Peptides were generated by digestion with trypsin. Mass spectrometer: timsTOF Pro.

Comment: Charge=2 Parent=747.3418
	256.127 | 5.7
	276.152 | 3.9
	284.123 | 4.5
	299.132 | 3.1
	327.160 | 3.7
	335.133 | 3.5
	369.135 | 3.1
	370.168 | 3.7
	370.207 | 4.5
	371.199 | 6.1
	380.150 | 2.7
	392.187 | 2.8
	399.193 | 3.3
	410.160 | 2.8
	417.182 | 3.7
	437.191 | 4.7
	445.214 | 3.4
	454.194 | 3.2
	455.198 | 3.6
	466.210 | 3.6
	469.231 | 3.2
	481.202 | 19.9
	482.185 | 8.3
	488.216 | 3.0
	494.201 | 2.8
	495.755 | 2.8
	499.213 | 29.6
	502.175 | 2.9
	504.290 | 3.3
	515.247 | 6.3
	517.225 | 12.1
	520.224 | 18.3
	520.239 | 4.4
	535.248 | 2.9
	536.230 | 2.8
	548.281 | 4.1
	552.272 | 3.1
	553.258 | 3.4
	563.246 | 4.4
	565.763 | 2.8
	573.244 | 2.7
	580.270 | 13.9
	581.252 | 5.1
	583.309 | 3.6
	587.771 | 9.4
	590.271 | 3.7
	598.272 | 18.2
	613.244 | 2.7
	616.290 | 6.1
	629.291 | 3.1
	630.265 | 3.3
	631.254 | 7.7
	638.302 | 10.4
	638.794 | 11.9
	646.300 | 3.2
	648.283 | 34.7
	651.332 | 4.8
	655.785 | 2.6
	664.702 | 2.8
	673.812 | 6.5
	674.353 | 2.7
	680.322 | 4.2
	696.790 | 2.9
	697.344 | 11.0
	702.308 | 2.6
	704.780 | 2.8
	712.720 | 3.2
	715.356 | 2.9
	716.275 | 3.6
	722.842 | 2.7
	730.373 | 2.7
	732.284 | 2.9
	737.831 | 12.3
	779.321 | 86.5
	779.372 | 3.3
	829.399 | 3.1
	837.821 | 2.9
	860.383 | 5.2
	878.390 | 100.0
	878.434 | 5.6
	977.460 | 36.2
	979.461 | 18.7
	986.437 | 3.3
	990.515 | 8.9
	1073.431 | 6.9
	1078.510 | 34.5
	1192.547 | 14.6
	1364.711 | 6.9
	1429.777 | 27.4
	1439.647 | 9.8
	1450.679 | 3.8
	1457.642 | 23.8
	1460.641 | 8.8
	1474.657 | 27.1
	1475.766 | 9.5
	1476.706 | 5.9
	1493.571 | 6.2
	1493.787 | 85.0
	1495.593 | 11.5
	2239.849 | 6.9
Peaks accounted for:
276.152: y2
520.224: y4
648.283: y5
779.321: y6
878.390: y7
977.460: y8
1078.510: y9
1192.547: y10
517.225: b5
616.290: b6
715.356: b7
630.265: y5-H2O
631.254: y5-NH3
860.383: y7-H2O
587.771: y10-H2O²⁺
638.302: y11-H2O²⁺
638.794: y11-NH3²⁺
673.812: y12-H2O²⁺
284.123: b3-H2O
499.213: b5-H2O
598.272: b6-H2O
697.344: b7-H2O
488.216: int VMQE
502.175: int QEDE
ID: EATNTVVMQEDEK (firm, 99%)
Molecular formula: C60H100N16O26S; Error: -1.7 ppm; Matched intensity: 48%; Backbone bonds with an ion: 8 of 12; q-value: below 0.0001